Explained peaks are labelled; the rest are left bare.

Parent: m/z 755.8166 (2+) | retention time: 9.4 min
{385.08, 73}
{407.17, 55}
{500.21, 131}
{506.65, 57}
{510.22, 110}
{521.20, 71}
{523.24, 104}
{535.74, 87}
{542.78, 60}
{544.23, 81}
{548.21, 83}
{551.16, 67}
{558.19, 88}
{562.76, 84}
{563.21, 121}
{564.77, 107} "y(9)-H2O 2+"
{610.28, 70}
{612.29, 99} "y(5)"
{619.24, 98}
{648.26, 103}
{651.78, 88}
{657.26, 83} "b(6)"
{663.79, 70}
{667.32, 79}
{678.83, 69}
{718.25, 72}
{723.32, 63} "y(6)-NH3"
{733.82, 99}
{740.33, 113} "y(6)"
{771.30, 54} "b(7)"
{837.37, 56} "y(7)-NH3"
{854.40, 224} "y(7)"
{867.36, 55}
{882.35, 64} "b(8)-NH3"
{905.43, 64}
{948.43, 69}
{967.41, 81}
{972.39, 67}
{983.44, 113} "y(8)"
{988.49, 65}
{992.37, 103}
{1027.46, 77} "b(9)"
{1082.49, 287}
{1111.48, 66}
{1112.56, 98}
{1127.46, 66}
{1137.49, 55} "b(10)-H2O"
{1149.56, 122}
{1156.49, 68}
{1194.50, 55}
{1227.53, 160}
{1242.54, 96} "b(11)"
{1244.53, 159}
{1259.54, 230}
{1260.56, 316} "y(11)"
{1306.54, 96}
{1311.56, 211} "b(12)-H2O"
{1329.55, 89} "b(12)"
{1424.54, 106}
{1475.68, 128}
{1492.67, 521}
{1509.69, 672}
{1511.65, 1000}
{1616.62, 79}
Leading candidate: SYGGYENQKQSSY (prob. 99%)
Calculated mass: 1509.6372 Da
Error: -12.3 ppm
Explained intensity: 22%
Backbone bonds with an ion: 8 of 12
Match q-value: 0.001
Protein match: TATA-binding protein-associated factor 2N (TAF15, Q92804)
Protein positions: 66-78
Protein's organism: Homo sapiens

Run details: The sample analysed here came from Homo sapiens. Sample conditions: material: pleural effusion cells; clinical group: epithelioid malignant pleural mesothelioma; extract: HLA class I peptides (W6/32 immunoprecipitation). Protease digestion: not performed. Recorded on Bruker Daltonics timsTOF series.